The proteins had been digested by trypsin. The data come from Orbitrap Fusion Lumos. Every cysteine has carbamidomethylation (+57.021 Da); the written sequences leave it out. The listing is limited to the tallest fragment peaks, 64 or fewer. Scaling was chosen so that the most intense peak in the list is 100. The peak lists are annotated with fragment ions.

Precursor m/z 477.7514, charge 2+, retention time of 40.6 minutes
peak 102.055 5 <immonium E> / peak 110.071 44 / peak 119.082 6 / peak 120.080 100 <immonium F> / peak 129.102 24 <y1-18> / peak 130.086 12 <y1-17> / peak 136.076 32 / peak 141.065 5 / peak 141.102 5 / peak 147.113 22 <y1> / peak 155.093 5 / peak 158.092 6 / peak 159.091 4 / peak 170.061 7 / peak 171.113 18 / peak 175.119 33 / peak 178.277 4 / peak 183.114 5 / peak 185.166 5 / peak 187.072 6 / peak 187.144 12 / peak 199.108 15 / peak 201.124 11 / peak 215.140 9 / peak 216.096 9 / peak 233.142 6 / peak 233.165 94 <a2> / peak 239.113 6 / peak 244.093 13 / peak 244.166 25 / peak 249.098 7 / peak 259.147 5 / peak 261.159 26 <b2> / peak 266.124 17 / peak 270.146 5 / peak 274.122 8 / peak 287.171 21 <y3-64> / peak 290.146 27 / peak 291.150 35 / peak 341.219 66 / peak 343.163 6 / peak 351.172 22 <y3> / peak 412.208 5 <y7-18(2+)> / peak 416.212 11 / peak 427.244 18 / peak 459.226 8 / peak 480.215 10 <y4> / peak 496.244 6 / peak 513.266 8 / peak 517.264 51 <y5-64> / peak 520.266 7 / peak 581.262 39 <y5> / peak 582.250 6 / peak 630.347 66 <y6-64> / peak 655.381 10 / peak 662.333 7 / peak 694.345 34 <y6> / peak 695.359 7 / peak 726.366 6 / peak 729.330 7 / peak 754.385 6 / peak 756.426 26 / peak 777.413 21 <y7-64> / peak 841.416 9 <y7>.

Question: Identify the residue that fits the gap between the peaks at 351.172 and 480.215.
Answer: The separation is 129.043, consistent with glutamate (E) at residue mass 129.043.

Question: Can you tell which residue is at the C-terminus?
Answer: Lysine, written K.

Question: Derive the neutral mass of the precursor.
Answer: By the relation M = (m/z − 1.00728) × 2, M is 953.488 Da.

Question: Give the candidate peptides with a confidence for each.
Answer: LFITEGM[Oxidation]K
Conf.: near certain

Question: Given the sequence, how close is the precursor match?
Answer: theoretical_mz=477.7519; error=-1.0 ppm.

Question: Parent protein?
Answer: Alpha-1-antitrypsin (LOC113909083, A0A6P9FKJ0), residues 145 to 152.